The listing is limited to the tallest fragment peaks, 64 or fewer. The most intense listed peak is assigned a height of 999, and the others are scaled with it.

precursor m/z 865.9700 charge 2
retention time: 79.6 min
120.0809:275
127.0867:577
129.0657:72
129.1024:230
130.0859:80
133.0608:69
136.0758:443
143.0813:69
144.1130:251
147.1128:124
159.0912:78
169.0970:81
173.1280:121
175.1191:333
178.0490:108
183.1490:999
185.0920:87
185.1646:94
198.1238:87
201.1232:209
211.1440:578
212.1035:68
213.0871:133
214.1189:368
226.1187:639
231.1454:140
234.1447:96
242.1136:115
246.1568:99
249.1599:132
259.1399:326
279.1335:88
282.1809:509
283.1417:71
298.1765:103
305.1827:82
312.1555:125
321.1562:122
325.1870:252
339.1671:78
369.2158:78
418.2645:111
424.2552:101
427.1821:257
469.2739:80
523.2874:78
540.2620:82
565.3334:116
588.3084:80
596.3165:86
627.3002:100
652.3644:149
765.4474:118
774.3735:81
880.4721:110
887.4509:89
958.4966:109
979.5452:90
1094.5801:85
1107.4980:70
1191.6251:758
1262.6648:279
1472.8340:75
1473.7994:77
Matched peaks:
120.0809  imm. F
129.1024  y1-H2O
130.0859  y1-NH3
144.1130  a1
147.1128  y1
231.1454  a2
234.1447  y2
242.1136  b2-NH3
259.1399  b2
282.1809  PIA internal
298.1765  SPI internal
305.1827  y3
312.1555  PDV internal
339.1671  b3-NH3
369.2158  SPIA internal
418.2645  y4
427.1821  PDVD internal
469.2739  b4
523.2874  b5-NH3
540.2620  PDVDL internal
565.3334  y5
596.3165  y11++
627.3002  PDVDLS internal
652.3644  y6
765.4474  y7
880.4721  y8
979.5452  y9
1094.5801  y10
1191.6251  y11
1262.6648  y12
Peptide: K[Carbamyl]SPIAPDVDLSFLASK (90%)
Chemical formula: C78H127N19O25; Backbone bonds with an ion: 13 of 15; Residues whose order the peaks leave open: K1-S2, P3-I4

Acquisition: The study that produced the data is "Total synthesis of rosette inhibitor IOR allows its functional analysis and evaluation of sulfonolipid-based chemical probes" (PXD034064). Digestion of the proteins employed trypsin.